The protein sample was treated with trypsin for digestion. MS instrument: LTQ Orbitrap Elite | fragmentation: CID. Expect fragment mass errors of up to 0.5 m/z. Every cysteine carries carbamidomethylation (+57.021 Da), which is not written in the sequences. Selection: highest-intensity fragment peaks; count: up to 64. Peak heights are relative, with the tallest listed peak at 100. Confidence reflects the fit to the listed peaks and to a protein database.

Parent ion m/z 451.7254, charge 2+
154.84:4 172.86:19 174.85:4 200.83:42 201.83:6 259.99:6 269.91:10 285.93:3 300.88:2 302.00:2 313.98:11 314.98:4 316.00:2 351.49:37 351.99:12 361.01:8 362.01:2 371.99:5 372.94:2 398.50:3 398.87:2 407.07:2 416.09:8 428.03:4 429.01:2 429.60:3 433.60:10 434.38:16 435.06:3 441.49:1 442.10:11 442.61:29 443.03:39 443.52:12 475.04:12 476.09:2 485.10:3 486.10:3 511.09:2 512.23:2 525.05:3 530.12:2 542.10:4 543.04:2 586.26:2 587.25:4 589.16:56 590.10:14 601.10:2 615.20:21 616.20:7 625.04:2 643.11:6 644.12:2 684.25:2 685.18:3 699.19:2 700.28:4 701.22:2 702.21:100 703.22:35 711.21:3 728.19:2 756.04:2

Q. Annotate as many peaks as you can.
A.
ion	m/z
y(5)	702.21
y(4)	589.16
b(2)	200.83
precursor-H2O(2+)	443.03
y(5)(2+)	351.49
y(5) M+1	703.22
a(2)	172.86
y(4) M+1	590.10
y(3)	475.04
b(3)	313.98
y(2)	361.01
y(6)(2+)	416.09
b(5)	542.10
b(4)	428.03
a(3)	285.93
b(5)-NH3	525.05
y(5)-NH3	685.18
b(6)-NH3	711.21
y(3) M+1	476.09
b(6)	728.19
y(2) M+1	362.01

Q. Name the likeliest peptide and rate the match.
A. AEINNWR (confidence 99%)

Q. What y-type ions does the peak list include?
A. y2, y3, y4, y5 and y6.

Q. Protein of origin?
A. Glucose-6-phosphate 1-dehydrogenase (zwf, A0A154IJ14, Rhizobium leguminosarum), residues 323 to 329 (not unique: other genes encoding it, 1).